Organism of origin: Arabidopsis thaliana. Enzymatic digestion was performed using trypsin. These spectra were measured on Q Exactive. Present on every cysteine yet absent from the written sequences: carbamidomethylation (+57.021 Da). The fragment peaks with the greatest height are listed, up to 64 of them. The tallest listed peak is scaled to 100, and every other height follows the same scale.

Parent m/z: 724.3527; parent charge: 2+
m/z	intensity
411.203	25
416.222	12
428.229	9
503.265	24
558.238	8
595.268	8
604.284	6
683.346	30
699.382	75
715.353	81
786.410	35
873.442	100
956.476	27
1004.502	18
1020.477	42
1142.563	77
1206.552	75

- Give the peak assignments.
  416.222 -> y4 | 503.265 -> y5 +S | 699.382 -> y7 +PV | 786.410 -> y8 +S | 873.442 -> y9 +S | 1020.477 -> y10 +M[Oxidation] | 1206.552 -> y11 +W | 428.229 -> b3 +QIW | 956.476 -> y10-CH4SO | 1142.563 -> y11-CH4SO | 595.268 -> y11-NH3++ | 411.203 -> b3-NH3 | 558.238 -> b4-NH3 | 715.353 -> precursor-H2O++

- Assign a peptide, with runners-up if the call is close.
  {"QIWM[Oxidation]SSPVSGPSR": "99%"}

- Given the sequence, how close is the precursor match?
  By calculation the m/z is 724.3536, which means an error of -1.2 ppm.

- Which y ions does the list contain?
  y4, y5, y7, y8, y9, y10 and y11.

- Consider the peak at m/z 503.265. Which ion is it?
  m/z 503.265 is identified as y5, representing the last 5 residues (SGPSR), charge 1+.

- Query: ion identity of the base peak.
  At m/z 873.442 the ion is y9, which denotes the last 9 residues (SSPVSGPSR), charge 1+.